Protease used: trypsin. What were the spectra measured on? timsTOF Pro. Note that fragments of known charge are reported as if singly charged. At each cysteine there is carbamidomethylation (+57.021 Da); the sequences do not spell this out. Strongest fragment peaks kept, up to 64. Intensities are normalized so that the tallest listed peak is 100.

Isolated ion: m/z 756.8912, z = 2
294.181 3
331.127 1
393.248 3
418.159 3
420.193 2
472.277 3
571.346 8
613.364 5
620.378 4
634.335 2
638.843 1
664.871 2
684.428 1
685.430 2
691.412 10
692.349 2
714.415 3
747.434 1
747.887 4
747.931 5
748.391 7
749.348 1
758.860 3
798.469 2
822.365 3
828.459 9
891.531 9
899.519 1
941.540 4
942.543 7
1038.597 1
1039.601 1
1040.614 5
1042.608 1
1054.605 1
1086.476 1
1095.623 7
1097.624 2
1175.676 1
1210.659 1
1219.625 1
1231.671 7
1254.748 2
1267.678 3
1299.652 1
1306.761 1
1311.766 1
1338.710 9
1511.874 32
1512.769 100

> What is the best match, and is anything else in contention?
{"SSAGDGFK(+72.02)ANLVFK": "90%"}

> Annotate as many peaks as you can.
294.181 is y2+ | 331.127 is SAGD internal | 393.248 is y3+ | 418.159 is b5+ | 620.378 is y5+ | 634.335 is y11++ | 691.412 is y6+ | 747.887 is prec-H2O++ | 748.391 is prec-H2O++ iso1 | 822.365 is b8+ | 891.531 is y7+ | 1038.597 is y8+ | 1039.601 is y8+ iso1 | 1095.623 is y9+ | 1210.659 is y10+ | 1267.678 is y11+ | 1338.710 is y12+ | 1512.769 is prec+

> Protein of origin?
Sterol carrier protein 2 (Scp2, P32020), residues 425 to 438.